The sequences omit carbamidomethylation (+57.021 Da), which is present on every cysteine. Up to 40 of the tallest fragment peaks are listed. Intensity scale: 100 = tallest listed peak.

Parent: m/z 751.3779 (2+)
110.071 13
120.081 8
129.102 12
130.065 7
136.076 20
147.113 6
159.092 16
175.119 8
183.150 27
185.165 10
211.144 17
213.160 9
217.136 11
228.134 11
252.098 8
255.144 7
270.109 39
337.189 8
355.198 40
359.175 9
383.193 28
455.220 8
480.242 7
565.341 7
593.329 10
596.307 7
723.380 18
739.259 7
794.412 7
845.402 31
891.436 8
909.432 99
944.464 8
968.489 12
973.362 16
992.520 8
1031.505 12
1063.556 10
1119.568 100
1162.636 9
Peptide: N[+0.9840]GPLPIPSEGSGFTK (80%)
Assigned peaks: {"147.113": "y1", "596.307": "y6", "909.432": "y9", "455.220": "y9^2+", "1119.568": "y11", "270.109": "b3", "383.193": "b4", "480.242": "b5", "593.329": "b6", "129.102": "y1-H2O", "252.098": "b3-H2O", "355.198": "a4", "183.150": "int PL-CO", "211.144": "int PL", "120.081": "immonium F"}

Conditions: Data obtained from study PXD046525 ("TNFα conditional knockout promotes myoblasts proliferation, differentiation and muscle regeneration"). Species of origin: Mus musculus. The sample: material: primary myoblasts; genotype: floxed control (Tnf flox); time: 2 days differentiation; extract: cytoplasmic protein fraction. Protein cleavage by trypsin. The spectra come from Orbitrap Exploris 480, and fragmentation was by HCD.